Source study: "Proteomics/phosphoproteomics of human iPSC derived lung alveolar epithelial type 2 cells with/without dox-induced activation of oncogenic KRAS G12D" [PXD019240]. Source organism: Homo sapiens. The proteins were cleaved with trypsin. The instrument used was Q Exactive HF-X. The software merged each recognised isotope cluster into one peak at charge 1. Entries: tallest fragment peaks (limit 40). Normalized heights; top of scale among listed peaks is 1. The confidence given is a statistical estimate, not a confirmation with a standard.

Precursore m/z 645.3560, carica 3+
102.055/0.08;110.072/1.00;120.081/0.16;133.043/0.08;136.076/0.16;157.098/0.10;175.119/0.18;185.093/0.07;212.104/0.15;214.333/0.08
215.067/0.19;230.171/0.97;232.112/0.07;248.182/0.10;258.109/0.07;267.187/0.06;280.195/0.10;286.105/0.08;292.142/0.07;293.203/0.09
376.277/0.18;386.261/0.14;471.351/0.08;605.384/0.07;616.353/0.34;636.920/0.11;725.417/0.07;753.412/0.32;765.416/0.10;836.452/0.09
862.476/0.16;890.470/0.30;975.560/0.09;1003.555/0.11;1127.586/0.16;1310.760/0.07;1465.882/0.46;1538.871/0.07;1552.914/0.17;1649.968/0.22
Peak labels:
| m/z | ion |
|---|---|
| 102.055 | imm E |
| 110.072 | imm H |
| 175.119 | y1 |
| 215.067 | b2 |
| 230.171 | tag ion |
| 258.109 | a3 |
| 286.105 | b3 |
| 616.353 | internal EEK(tmt) |
Proposed sequence: (ac)-GDAPSPEEK(tmt)LHLITR (confidence 0.60)
Observed mass: 1933.046 Da